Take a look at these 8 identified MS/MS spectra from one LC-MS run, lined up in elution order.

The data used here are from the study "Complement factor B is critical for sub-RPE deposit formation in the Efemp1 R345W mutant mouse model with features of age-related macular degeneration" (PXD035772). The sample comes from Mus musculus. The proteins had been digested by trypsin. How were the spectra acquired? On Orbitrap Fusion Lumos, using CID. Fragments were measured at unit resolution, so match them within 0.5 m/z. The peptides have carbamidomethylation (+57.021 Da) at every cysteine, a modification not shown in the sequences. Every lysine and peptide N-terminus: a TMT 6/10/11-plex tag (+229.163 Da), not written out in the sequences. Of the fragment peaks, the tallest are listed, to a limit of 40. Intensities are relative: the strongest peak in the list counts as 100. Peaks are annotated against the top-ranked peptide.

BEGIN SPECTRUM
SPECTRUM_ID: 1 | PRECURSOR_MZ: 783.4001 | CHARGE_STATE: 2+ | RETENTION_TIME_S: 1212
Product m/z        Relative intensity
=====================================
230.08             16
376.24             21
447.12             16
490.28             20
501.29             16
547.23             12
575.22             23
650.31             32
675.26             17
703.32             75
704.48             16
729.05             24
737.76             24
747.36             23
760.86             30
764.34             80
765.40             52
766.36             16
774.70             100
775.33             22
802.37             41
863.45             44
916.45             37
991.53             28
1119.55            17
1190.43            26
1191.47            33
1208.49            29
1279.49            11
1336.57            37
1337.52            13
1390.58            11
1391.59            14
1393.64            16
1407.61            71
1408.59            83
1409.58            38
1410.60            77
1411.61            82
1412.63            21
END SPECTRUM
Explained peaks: 376.24 y1, 490.28 y2, 650.31 y3, 764.34 y4, 863.45 y5, 991.53 y6, 1119.55 y7, 1279.49 y8, 447.12 b2, 575.22 b3, 703.32 b4, 802.37 b5, 916.45 b6, 1190.43 b8, 747.36 y4-NH3, 547.23 a3, 774.70 parent-H2O²⁺, 775.33 parent-NH3²⁺, 704.48 b4+i
ID: GCQQVNCNK
Assignment confidence: 0.99
Other candidates: none close

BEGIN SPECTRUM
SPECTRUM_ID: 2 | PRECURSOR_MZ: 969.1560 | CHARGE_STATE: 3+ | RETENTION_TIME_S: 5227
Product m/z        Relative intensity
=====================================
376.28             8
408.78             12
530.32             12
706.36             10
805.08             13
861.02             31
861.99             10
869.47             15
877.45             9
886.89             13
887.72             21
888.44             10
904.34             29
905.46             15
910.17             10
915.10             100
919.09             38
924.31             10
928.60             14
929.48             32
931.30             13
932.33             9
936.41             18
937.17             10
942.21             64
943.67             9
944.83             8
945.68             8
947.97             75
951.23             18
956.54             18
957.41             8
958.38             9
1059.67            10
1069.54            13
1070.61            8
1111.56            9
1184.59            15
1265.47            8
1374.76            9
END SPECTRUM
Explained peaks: 376.28 y1, 706.36 y4, 869.47 y5, 956.54 y6, 1069.54 y7, 1184.59 y8, 924.31 y14²⁺, 408.78 b3²⁺, 1059.67 b5, 530.32 b5²⁺, 1374.76 b8, 805.08 b10²⁺, 919.09 b12²⁺, 1265.47 b18²⁺, 915.10 y14-H2O²⁺, 910.17 b12-H2O²⁺, 957.41 y6+i, 1070.61 y7+i
ID: KNDQDNNSSM[+15.9949]IDISYSQDK
Assignment confidence: 0.99
Other candidates: none close

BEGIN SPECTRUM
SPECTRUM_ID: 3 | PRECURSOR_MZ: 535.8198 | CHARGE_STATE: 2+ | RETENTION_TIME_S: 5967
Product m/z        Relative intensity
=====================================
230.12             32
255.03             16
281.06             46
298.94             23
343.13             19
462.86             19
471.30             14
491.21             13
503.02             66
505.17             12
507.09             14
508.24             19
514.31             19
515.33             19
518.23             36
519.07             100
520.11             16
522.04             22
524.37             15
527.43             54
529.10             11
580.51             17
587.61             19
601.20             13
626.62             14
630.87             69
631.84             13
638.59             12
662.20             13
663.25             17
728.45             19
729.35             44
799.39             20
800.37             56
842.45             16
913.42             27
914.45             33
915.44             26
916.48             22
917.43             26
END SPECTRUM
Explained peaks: 529.10 y4, 471.30 b2, 799.39 b5, 255.03 y2-NH3, 524.37 b3-H2O, 514.31 a3, 343.13 y3 or b1, 728.45 b4 or y6
ID: LQAWAPR
Assignment confidence: 0.90
Other candidates: none close

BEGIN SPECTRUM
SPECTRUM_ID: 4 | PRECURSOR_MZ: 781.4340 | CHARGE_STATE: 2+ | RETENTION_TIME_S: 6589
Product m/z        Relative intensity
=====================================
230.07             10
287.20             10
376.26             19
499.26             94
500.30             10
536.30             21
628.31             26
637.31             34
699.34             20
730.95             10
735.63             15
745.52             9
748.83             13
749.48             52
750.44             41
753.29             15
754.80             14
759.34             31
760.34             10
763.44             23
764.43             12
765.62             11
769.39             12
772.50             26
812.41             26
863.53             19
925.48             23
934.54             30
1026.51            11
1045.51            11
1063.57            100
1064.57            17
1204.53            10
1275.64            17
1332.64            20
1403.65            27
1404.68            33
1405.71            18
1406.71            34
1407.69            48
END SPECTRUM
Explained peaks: 376.26 y1, 536.30 y2, 637.31 y3, 750.44 y4, 863.53 y5, 934.54 y6, 1063.57 y7, 1275.64 y9, 287.20 b1, 499.26 b3, 628.31 b4, 699.34 b5, 812.41 b6, 925.48 b7, 1026.51 b8, 1045.51 y7-H2O, 772.50 parent-H2O²⁺, 500.30 b3+i, 1064.57 y7+i
ID: GPDEALLTCK
Assignment confidence: 0.99
Other candidates: none close

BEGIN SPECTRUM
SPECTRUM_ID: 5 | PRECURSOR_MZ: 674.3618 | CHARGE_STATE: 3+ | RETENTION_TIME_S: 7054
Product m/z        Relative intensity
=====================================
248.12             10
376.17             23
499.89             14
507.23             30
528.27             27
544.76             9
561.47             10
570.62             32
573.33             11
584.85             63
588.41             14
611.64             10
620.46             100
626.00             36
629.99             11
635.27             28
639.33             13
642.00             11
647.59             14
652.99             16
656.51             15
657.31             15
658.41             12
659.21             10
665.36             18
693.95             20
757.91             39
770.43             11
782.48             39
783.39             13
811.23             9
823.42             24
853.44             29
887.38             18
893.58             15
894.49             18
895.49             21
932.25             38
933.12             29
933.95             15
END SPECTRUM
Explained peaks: 376.17 y1, 507.23 y2, 635.27 y3, 782.48 y4, 853.44 y5, 499.89 b6²⁺, 528.27 b7²⁺, 584.85 b8²⁺, 620.46 b9²⁺, 693.95 b10²⁺, 757.91 b11²⁺, 823.42 b12²⁺, 783.39 y4+i
ID: LNHQM[+15.9949]EGLAFQMK
Assignment confidence: 0.99
Other candidates: none close

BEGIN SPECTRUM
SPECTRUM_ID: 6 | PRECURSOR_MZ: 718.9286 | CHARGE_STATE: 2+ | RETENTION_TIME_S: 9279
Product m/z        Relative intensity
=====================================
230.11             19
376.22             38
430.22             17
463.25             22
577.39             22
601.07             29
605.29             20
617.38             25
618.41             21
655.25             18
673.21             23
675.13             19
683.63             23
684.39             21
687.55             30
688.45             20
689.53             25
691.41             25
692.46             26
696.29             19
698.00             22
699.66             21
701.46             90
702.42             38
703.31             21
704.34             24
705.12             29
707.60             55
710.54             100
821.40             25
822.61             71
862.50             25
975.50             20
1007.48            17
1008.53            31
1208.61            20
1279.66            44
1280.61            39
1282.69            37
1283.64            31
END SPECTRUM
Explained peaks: 376.22 y1, 463.25 y2, 689.53 y4, 1007.48 y7, 430.22 b2
ID: AEGFNLLSK
Assignment confidence: 0.90
Other candidates: none close

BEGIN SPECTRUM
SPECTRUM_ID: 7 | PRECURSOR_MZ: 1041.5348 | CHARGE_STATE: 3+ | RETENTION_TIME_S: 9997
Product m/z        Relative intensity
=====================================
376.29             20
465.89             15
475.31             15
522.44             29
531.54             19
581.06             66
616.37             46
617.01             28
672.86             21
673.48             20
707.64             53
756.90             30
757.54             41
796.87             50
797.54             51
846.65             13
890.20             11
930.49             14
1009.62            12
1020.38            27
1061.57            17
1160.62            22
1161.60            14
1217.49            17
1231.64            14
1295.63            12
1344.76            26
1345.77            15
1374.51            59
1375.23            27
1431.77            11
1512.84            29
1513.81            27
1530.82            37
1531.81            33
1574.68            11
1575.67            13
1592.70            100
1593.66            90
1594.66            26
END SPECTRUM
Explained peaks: 376.29 y1, 475.31 y2, 1295.63 y9, 1592.70 y12, 796.87 y12²⁺, 846.65 y13²⁺, 890.20 y14²⁺, 1061.57 b8, 1160.62 b9, 581.06 b9²⁺, 1231.64 b10, 616.37 b10²⁺, 1344.76 b11, 672.86 b11²⁺, 1431.77 b12, 1530.82 b13, 1217.49 b21²⁺, 1374.51 b24²⁺, 1574.68 y12-H2O, 1575.67 y12-NH3, 930.49 b7-H2O, 707.64 b12-H2O²⁺, 1512.84 b13-H2O, 756.90 b13-H2O²⁺, 1161.60 b9+i, 1345.77 b11+i, 1513.81 b13-H2O+i, 1531.81 b13+i, 1593.66 y12+i
ID: VSTTENSLVALSVPAEDDTCNSQVK
Assignment confidence: 0.90
Other candidates: none close

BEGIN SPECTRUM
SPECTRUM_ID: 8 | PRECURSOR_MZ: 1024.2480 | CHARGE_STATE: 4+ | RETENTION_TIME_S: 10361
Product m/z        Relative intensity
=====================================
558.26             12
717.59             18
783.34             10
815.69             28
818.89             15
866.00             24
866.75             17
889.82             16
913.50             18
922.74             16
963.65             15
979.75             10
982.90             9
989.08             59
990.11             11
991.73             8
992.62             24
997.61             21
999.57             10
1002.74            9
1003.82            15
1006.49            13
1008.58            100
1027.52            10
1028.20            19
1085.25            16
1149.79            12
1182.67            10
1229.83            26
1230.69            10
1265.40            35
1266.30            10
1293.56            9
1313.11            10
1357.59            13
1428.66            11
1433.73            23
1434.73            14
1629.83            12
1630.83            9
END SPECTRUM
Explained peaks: 1433.73 y10, 717.59 y10²⁺, 1629.83 y12, 815.69 y12²⁺, 866.00 y13²⁺, 922.74 y14²⁺, 1027.52 y16²⁺, 1085.25 y17²⁺, 1149.79 y18²⁺, 1229.83 y19²⁺, 558.26 b4, 1357.59 b10, 1428.66 b11, 783.34 b12²⁺, 818.89 b13²⁺, 963.65 b15²⁺, 1182.67 b19²⁺, 889.82 y21³⁺ or b14-H2O²⁺, 1265.40 y20²⁺ or y31³⁺, 1434.73 y10+i, 1630.83 y12+i
ID: AAADLM[+15.9949]TYCDAHACEDPLITPVPTSENPFREK
Assignment confidence: 0.90
Other candidates: none close